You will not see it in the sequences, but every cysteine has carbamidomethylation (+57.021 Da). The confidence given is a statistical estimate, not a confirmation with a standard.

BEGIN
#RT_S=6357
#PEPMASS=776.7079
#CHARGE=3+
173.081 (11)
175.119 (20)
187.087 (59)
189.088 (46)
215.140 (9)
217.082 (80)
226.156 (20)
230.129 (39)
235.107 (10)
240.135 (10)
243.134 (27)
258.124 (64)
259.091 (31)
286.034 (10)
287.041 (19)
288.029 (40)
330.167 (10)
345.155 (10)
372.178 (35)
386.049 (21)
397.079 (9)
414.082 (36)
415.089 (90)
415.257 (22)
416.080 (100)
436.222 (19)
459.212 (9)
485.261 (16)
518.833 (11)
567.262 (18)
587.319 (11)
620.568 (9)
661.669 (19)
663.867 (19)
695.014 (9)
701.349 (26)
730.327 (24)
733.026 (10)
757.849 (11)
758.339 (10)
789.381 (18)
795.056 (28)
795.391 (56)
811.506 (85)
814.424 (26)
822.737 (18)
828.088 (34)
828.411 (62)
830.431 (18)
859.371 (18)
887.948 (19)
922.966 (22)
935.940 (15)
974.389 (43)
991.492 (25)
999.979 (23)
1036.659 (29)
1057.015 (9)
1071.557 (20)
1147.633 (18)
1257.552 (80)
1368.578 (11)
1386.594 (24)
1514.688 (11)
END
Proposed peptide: SEIEELIKEPSVDEYMGMTK
Confidence: confident, 99%
PTMs: none; Molecular formula: C100H162N22O37S2; Error: +4.6 ppm; Backbone bonds with an ion: 11 of 19; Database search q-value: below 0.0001; Protein: Interferon regulatory factor 8 (Irf8, P23611); Protein positions: 141-160; Observed mass: 2327.102 Da; Order not shown by the fragments: S1-E2, E5-I7, P10-V12, G17-K20
Assigned peaks:
m/z 436.222: y4
m/z 567.262: y5
m/z 730.327: y6
m/z 859.371: y7
m/z 974.389: y8
m/z 1257.552: y11
m/z 1386.594: y12
m/z 1514.688: y13
m/z 757.849: y13^2
m/z 999.979: y17^2
m/z 217.082: b2
m/z 330.167: b3
m/z 459.212: b4
m/z 814.424: b7
m/z 1071.557: b9
m/z 1368.578: y12-18
m/z 189.088: a2
m/z 372.178: internal EIE
m/z 485.261: internal IEEL

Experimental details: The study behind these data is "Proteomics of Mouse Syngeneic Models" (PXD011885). This one is from Mus musculus. Recorded for this sample: strain: A20; tumor type: B cell lymphoma; extract: membrane-enriched fraction. Proteolysis: trypsin. Instrument: Q Exactive (fragmentation by HCD).